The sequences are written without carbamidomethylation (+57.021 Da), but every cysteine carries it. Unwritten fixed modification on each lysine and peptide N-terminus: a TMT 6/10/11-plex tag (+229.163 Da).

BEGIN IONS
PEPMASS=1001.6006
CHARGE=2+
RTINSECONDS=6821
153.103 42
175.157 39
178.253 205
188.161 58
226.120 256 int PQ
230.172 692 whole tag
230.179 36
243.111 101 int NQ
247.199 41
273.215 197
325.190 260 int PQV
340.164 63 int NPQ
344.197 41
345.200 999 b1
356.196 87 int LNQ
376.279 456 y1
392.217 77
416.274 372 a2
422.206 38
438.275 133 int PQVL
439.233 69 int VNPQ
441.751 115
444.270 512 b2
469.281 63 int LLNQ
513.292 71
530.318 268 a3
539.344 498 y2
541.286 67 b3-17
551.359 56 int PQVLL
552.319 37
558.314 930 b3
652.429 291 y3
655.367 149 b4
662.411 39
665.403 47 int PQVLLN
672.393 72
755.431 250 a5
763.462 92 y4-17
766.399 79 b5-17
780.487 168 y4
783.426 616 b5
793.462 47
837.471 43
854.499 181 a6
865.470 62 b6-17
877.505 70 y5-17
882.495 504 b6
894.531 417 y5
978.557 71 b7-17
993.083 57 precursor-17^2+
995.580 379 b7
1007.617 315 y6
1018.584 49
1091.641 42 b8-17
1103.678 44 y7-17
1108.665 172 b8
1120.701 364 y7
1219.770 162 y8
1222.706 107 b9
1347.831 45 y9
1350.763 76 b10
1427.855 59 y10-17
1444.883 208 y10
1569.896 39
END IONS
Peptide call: DVNPQVLLNQLYK [0.99]
Modifications: only the fixed ones
Precursor mass error: +10.1 ppm
Intensity explained: 89%
Neutral mass: 2001.187 Da

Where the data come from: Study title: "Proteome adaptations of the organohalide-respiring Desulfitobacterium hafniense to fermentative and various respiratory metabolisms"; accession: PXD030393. The biological source of the sample is Desulfitobacterium hafniense DCB-2. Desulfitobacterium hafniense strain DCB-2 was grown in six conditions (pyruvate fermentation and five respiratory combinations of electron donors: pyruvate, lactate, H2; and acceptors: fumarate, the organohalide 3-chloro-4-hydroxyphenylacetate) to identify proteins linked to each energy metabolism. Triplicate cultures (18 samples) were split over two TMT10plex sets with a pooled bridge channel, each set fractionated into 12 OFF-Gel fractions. Experimental condition: strain: DCB-2; material: cells; extract: OFF-Gel peptide fraction; fraction: 07. The proteins were cleaved with trypsin. Spectra were acquired by HCD fragmentation; the instrument was Orbitrap Fusion Lumos.